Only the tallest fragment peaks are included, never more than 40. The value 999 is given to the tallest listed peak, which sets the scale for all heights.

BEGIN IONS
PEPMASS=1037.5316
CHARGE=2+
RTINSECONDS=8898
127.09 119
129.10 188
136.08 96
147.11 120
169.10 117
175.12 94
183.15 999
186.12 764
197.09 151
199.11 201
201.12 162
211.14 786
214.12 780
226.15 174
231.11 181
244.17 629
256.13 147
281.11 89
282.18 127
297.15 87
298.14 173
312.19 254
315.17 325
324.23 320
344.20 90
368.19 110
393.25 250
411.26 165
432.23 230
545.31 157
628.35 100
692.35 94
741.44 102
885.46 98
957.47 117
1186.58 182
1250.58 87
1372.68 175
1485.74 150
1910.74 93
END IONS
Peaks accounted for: y1-H2O 129.10 | y1 147.11 | a2 186.12 | b2-NH3 197.09 | b2 214.12 | y2-H2O 226.15 | y2 244.17 | b3-H2O 297.15 | b3-NH3 298.14 | int. TPI 312.19 | b3 315.17 | int. PIL 324.23 | int. VTPI 411.26 | y4 432.23 | y5 545.31 | y6-CH4SO 628.35 | y6 692.35 | y7-CH4SO 741.44 | y11-CH4SO 1186.58 | y11 1250.58 | y13-CH4SO 1372.68
Interpretation: NVTPILSVNDSELM[Oxidation]IGMPK (90%)
Chemical formula: C89H152N22O30S2 | Theoretical neutral mass: 2073.0486 Da | Error: +0.0 ppm | Matched intensity: 57% | Backbone bonds with an ion: 8 of 18 | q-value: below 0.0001 | Protein match: Probable alcohol dehydrogenase (PMI0657, B4ESZ6) | Position in protein: 167-185 | Residues whose order the peaks leave open: N1-V2, P4-V8, N9-L13, G16-M17

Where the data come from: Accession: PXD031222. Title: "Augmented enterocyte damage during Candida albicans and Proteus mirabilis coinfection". Species in the dataset: Candida albicans and Proteus mirabilis HI4320. Recorded for this sample: strain: HI4320; medium: KBM cell culture medium; treatment: none (unconditioned medium); time: 5 h. The digest was prepared with trypsin. The peptides were measured on Q Exactive HF.